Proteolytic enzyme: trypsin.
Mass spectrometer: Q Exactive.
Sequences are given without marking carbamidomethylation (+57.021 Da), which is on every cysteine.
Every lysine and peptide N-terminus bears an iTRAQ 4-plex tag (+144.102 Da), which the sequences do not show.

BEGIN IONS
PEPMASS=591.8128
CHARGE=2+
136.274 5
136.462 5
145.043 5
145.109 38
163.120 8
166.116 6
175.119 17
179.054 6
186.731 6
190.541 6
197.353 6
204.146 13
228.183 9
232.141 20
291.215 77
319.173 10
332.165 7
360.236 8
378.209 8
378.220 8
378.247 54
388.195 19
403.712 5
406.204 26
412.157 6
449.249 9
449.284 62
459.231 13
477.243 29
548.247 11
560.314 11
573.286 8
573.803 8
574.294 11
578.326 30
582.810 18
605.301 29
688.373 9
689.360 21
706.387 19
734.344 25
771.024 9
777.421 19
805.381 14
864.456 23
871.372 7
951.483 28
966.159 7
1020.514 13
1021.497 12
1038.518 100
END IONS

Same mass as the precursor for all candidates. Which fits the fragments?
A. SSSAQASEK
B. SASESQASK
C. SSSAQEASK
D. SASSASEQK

C
Matched b and y ions by option: 11 for A, 7 for B, 15 for C and 5 for D.

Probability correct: 0.99
What each peak is: y1 291.215, y3 449.284, y2 378.247, whole tag 145.109, y4 578.326, b5 605.301, b4 477.243, y8 951.483, b3 406.204, b6 734.344, y7 864.456, y5-NH3 689.360, b1 232.141, b3-H2O 388.195, y6 777.421, y5 706.387, parent-H2O(2+) 582.810, b7 805.381, a1 204.146, b4-H2O 459.231, y4-H2O 560.314, b2 319.173, a4 449.249, y5-H2O 688.373, a3 378.209, y2-H2O 360.236